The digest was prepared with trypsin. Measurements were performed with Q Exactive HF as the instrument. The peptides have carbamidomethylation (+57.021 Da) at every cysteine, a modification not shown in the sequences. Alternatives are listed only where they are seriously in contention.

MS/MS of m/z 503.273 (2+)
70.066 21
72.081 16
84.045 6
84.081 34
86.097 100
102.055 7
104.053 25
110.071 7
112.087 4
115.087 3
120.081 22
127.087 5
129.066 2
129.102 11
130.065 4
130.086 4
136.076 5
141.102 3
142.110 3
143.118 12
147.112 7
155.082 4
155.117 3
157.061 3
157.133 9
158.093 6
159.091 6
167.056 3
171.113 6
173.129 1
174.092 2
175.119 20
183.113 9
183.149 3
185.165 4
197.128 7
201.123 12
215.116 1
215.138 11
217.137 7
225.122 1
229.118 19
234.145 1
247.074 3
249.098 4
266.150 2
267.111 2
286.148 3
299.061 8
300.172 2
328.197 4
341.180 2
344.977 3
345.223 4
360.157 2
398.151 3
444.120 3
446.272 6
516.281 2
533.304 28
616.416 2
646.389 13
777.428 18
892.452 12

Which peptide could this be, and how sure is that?
IDMLSTGIR
Match confidence: high

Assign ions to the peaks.
immonium L/I (86.097), immonium M (104.053), immonium R-NH3 (112.087), int GI-CO (143.118), y(1)-NH3 (158.093), int GI (171.113), y(1) (175.119), a(2) (201.123), b(2) (229.118), int DM (247.074), y(3)-NH3 (328.197), y(3) (345.223), b(3) (360.157), y(4) (446.272), y(5)-NH3 (516.281), y(5) (533.304), y(6) (646.389), y(7) (777.428), y(8) (892.452)

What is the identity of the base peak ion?
The ion immonium L/I accounts for m/z 86.097: the immonium ion of leucine or isoleucine.

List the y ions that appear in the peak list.
y1, y3, y4, y5, y6, y7 and y8.

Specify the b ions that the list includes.
b2 and b3.

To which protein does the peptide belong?
Cu(I)/Ag(I) efflux system membrane protein CusA/SilA (SAMN04488557_2453, A0A1I7NK23, Hyphomicrobium facile), residues 659 to 667; it is shared, with other genes numbering 1.